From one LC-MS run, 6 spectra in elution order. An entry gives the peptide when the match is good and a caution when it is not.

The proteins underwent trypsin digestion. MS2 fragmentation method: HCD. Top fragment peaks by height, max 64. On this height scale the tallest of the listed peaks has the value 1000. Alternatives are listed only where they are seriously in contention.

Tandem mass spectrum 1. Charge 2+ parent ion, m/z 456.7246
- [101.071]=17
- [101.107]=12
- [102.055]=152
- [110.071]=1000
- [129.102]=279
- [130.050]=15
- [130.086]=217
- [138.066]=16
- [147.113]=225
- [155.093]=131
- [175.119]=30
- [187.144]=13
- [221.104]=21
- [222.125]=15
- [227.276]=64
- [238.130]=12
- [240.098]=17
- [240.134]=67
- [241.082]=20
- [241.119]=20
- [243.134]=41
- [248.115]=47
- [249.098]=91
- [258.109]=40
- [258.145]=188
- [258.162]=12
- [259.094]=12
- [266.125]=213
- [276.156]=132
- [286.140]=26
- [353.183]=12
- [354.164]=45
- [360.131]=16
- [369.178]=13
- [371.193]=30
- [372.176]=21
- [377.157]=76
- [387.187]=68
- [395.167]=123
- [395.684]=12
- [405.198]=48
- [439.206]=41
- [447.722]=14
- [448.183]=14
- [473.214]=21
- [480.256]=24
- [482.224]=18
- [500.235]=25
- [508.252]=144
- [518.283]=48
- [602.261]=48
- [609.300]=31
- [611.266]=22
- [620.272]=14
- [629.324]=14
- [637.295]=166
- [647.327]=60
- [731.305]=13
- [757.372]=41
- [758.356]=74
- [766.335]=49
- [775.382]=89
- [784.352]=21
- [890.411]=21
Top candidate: HQELEEK (firm)
Error: -0.2 ppm | Cleavages seen: 6 of 6 | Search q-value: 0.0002
Fragment ions:
101.071: Imm-Q
101.107: Imm-K
102.055: Imm-E
110.071: Imm-H
129.102: y1-H2O
130.086: y1-NH3
147.113: y1
238.130: a2
240.098: QE-H2O internal
241.082: EE-H2O internal
243.134: EL internal
248.115: b2-H2O
249.098: b2-NH3
258.109: QE internal
258.145: y2-H2O
259.094: EE internal
266.125: b2
276.156: y2
353.183: QEL-H2O internal
354.164: ELE-H2O internal
371.193: QEL internal
372.176: ELE internal
377.157: b3-H2O
387.187: y3-H2O
395.167: b3
405.198: y3
447.722: parent-H2O²⁺
480.256: a4
500.235: QELE internal
508.252: b4
518.283: y4
609.300: a5
620.272: b5-NH3
637.295: b5
647.327: y5
757.372: y6-H2O
758.356: y6-NH3
766.335: b6
775.382: y6

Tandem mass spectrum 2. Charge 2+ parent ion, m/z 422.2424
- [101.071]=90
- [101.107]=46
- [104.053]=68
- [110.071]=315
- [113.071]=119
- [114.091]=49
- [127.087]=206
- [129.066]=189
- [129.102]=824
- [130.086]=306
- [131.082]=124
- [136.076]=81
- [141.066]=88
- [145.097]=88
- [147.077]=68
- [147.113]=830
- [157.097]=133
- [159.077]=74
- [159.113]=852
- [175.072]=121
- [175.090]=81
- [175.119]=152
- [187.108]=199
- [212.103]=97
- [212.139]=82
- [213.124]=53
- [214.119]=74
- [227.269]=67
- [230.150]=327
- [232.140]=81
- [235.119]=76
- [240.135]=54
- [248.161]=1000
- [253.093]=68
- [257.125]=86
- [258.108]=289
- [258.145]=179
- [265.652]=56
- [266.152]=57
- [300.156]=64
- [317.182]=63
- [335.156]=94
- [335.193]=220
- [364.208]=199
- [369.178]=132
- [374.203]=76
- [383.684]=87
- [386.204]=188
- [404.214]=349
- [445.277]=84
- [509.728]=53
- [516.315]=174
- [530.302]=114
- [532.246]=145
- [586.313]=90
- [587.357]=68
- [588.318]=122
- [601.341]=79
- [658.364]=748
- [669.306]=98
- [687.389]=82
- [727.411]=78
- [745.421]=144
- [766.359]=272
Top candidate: no peptide assigned

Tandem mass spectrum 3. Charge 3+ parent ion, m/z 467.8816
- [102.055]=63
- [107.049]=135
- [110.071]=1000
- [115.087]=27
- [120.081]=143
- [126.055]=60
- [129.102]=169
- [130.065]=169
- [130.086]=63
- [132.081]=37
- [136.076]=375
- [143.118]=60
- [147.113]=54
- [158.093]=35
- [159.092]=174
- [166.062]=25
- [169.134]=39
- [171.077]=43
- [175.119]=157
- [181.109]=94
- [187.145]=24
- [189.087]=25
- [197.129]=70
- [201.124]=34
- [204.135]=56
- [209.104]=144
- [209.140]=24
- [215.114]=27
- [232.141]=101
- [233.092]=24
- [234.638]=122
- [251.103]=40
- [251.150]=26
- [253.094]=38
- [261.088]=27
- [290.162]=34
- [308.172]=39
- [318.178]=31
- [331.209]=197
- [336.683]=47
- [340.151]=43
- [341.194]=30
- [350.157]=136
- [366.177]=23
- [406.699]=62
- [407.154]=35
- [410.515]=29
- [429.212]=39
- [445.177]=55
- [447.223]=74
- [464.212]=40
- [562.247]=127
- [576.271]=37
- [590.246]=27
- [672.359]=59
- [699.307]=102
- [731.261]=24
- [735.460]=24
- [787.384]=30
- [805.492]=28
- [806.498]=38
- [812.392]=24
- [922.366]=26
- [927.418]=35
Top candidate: D(-h2o)YTLDIHDENGK (fair); else DYT(-h2o)LDIHDENGK (speculative)
Localization is not certain.
Fragment ions, assuming the first:
102.055: Imm-E
110.071: Imm-H
129.102: y1-H2O
130.086: y1-NH3
136.076: Imm-Y
147.113: y1
204.135: y2
233.092: a2
251.150: IH internal
253.094: HD internal
261.088: b2
318.178: y3
350.157: y6²⁺
366.177: DIH internal
406.699: y7²⁺
429.212: y4-H2O
447.223: y4
464.212: y8²⁺
562.247: y5
590.246: b5
699.307: y6
812.392: y7
927.418: y8

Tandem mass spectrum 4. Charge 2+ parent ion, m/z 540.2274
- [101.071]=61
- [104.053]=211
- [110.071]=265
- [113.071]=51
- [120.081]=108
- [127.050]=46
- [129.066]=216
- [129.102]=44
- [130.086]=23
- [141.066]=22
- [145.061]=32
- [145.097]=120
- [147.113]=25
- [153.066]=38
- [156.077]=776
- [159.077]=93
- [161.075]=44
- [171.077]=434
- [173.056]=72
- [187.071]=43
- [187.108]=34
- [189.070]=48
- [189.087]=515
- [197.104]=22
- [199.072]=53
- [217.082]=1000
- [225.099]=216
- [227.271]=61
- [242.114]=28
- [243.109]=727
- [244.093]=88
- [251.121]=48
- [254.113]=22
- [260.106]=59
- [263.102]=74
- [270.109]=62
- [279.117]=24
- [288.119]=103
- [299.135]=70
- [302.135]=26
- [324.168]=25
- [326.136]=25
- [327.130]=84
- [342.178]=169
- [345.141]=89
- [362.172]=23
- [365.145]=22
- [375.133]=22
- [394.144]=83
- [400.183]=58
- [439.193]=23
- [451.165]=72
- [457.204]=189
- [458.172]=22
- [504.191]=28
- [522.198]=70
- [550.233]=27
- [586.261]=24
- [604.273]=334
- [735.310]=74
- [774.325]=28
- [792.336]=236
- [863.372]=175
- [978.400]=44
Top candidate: TDAGMFDVSH (firm)
Error: +1.2 ppm | Cleavages seen: 9 of 9 | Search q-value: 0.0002
Fragment ions:
101.071: AG-CO internal
104.053: Imm-M
110.071: Imm-H
120.081: Imm-F
129.066: AG internal
156.077: y1
159.077: DA-CO internal
161.075: GM-CO internal
187.071: DA internal
187.108: VS internal
189.070: GM internal
189.087: a2
199.072: b2-H2O
217.082: b2
225.099: y2-H2O
243.109: y2
244.093: DAG internal
251.121: MF-CO internal
260.106: AGM internal
263.102: FD internal
270.109: b3-H2O
279.117: MF internal
288.119: b3
302.135: DVS internal
324.168: y3-H2O
327.130: b4-H2O
342.178: y3
345.141: b4
362.172: FDV internal
375.133: DAGM internal
394.144: MFD internal
439.193: y4-H2O
451.165: GMFD internal
457.204: y4
458.172: b5-H2O
586.261: y5-H2O
604.273: y5
735.310: y6
774.325: y7-H2O
792.336: y7
863.372: y8
978.400: y9

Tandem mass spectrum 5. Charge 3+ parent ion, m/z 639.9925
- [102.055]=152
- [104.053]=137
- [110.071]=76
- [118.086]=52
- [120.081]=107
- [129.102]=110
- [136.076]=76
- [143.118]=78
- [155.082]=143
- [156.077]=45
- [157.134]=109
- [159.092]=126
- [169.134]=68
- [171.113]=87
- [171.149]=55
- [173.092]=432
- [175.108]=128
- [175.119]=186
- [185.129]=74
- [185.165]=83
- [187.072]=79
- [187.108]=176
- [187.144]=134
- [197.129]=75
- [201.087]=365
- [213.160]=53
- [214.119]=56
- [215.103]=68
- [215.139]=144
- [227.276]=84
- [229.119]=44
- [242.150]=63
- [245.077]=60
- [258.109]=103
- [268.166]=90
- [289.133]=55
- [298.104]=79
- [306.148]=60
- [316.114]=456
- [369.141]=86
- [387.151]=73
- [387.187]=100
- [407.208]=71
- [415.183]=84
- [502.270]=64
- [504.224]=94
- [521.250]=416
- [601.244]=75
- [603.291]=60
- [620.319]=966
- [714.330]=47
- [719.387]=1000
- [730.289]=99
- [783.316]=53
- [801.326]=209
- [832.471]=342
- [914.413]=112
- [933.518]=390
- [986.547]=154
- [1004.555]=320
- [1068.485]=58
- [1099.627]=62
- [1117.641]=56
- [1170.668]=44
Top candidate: AEDVEGEALATLVVNTMR (firm)
Error: +2.3 ppm | Cleavages seen: 14 of 17 | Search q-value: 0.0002
Fragment ions:
102.055: Imm-E
104.053: Imm-M
157.134: AL-CO internal
173.092: a2
175.119: y1
185.129: AL internal
185.165: LV-CO internal
187.072: EG internal
187.108: DV-CO internal
187.144: TL-CO internal
197.129: TL-H2O internal
201.087: b2
213.160: LV internal
214.119: VN internal
215.103: DV internal
215.139: TL internal
229.119: VE internal
245.077: ED internal
258.109: GEA internal
289.133: y2-NH3
298.104: b3-H2O
316.114: b3
387.151: EGEA internal
387.187: a4
407.208: y3
415.183: b4
504.224: y4-NH3
521.250: y4
601.244: b6
603.291: y5-NH3
620.319: y5
719.387: y6
730.289: b7
783.316: b8-H2O
801.326: b8
832.471: y7
914.413: b9
933.518: y8
986.547: y9-H2O
1004.555: y9
1068.485: b11-H2O
1099.627: y10-H2O
1117.641: y10
1170.668: y11-H2O

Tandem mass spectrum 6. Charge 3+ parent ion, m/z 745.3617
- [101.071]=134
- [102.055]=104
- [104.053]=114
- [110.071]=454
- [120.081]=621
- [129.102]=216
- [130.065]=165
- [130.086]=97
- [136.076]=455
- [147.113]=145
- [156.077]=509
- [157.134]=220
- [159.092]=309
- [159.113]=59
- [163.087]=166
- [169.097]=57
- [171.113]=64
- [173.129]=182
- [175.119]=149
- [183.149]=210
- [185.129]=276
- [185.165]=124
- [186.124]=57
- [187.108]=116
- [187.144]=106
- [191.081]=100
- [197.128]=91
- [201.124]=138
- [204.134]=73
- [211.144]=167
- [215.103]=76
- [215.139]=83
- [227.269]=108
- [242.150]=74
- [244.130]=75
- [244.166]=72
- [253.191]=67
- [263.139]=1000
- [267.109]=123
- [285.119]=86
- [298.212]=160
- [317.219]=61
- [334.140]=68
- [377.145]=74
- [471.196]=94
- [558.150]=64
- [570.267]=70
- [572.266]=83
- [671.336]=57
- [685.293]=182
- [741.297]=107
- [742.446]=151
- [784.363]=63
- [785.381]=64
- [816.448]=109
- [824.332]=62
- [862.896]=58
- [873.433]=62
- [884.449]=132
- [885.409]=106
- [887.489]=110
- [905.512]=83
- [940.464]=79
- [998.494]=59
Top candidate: SGVAADAVNVPGGWNNDTFVPF (fair)
Fragment ions:
120.081: Imm-F
159.092: Imm-W
242.150: VAA internal
244.130: b3
263.139: y2
572.266: b7
671.336: b8
785.381: b9
884.449: b10